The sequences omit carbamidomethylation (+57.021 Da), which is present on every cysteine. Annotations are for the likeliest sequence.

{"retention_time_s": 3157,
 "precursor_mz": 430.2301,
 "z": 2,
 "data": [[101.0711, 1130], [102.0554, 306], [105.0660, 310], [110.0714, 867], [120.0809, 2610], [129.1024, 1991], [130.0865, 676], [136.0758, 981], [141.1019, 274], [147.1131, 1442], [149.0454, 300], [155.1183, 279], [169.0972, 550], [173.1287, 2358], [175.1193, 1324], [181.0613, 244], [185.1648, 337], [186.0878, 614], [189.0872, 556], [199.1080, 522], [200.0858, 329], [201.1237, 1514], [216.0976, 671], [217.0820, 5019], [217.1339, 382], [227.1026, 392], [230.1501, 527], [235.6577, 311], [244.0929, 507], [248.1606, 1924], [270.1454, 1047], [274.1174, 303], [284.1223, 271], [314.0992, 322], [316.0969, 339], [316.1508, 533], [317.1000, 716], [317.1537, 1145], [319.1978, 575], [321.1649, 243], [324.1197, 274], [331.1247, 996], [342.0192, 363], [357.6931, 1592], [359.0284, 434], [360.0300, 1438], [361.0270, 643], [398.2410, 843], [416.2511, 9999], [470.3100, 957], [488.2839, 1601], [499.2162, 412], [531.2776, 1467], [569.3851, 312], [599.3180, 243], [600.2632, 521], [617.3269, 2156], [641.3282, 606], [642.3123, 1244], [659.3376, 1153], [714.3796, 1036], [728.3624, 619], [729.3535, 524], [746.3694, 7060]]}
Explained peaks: y1 (147.1131), y2 (248.1606), y3 (319.1978), y4 (416.2511), y5 (531.2776), y6 (659.3376), y7 (746.3694), b2 (201.1237), y1-H2O (129.1024), y1-NH3 (130.0865), y2-H2O (230.1501), y4-H2O (398.2410), y6-H2O (641.3282), y6-NH3 (642.3123), y6-H2O^2 (321.1649), y7-H2O (728.3624), a2 (173.1287), internal PA-CO (141.1019), internal PA (169.0972), internal SQ (216.0976), internal QD (244.0929), internal PAT (270.1454), internal DPA (284.1223), internal SQD (331.1247), Q immonium (101.0711)
Peptide: ISQDPATK [0.99]
Modified residues: none | Formula: C36H62N10O14 | Precursor error: +1.1 ppm | Backbone bonds with an ion: 7 of 7 | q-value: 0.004 | Residues the ladder does not order: none

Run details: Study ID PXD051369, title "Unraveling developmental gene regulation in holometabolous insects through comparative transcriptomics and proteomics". The sample derives from Bombyx mori. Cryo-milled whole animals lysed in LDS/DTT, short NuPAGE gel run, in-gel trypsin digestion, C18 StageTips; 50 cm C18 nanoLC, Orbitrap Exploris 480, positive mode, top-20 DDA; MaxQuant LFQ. The sample: material: whole animal; time: egg, freshly laid (white); stage: egg. Protease for the digest: trypsin. MS instrument: Orbitrap Exploris 480 | fragmentation: HCD.